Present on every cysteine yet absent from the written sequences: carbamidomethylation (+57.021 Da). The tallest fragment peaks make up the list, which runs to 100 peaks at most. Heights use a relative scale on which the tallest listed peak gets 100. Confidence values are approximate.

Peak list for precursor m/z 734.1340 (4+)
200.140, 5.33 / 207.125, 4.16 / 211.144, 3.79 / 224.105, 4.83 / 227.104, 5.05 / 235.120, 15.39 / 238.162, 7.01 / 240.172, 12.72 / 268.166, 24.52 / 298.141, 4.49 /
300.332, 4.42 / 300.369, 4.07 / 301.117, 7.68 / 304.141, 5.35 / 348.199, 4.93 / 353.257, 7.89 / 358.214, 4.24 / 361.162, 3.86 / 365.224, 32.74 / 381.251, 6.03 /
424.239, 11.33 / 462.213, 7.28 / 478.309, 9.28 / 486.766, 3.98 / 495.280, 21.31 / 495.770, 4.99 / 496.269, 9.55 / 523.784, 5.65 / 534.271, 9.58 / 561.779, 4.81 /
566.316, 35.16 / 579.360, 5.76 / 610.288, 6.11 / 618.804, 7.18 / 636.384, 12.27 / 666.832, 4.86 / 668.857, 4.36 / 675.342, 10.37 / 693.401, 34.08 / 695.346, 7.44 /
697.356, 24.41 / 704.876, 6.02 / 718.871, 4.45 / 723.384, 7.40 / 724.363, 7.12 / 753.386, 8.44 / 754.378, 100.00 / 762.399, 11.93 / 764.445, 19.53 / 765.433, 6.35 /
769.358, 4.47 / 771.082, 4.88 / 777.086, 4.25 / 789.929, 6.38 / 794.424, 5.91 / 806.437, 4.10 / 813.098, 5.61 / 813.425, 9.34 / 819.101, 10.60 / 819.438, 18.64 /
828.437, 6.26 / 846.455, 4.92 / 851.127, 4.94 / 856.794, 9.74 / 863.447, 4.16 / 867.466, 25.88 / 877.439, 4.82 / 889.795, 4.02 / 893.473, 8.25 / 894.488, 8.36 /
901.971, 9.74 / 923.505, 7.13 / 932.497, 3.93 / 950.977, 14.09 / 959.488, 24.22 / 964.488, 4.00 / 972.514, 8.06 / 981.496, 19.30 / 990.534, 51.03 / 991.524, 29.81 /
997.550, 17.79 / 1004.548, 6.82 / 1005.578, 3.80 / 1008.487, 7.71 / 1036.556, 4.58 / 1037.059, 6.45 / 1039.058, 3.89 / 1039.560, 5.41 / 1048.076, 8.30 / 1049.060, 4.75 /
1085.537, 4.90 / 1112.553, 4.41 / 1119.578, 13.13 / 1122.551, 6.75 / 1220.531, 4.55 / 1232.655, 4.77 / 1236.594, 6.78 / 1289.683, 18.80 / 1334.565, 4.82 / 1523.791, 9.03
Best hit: GPILGS(ph)PHTPLFLPHGLEPEAGGTLPSR(+6)
Estimated probability: 0.75
Other possibilities: GPILGSPHT(ph)PLFLPHGLEPEAGGTLPSR(+6) (prob. 0.25)
The doubt is over which residue is modified.
Protein match: Histone deacetylase 7 (HDAC7, Q8WUI4) | Protein's organism: Homo sapiens | Precursor neutral mass: 2932.507 Da
Annotated peaks (top candidate): {"int PH-CO": 207.125, "int PI": 211.144, "int EP": 227.104, "int PH": 235.120, "a3": 240.172, "b3": 268.166, "int PEA": 298.141, "y3-NH3": 348.199, "a4": 353.257, "int PLF": 358.214, "y3": 365.224, "b4": 381.251, "y4": 478.309, "y10-H2O++": 486.766, "y10++": 495.770, "int PHGLE": 534.271, "y5": 579.360, "y6": 636.384, "y7": 693.401, "y14-H2O++": 704.876, "y15-H2O++": 753.386, "b14++": 754.378, "y15++": 762.399, "y8": 764.445, "y22+++": 777.086, "y9": 893.473, "b18-H3PO4++": 923.505, "y27+++": 959.488, "y10-H2O": 972.514, "y10": 990.534, "y19++": 997.550, "b20-H3PO4++": 1036.556, "b20-H3PO4++ 13C": 1037.059, "y20-H2O++": 1039.058, "y20-NH3++": 1039.560, "y20++": 1048.076, "b20++": 1085.537, "y11": 1119.578, "y12": 1232.655, "y13": 1289.683, "y15": 1523.791}

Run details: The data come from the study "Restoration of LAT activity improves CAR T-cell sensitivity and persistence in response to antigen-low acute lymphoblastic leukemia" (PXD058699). Origin (species): Homo sapiens. The sample: strain: Jurkat (CD22BBz CAR clone) co-incubated with NALM6; material: cells; time: 15 min co-incubation; extract: phosphopeptides (TiO2 and Fe-NTA enrichment); fraction: high pH fraction 11. Enzyme: trypsin. The instrument in this experiment was Q Exactive HF-X; ions were fragmented by HCD.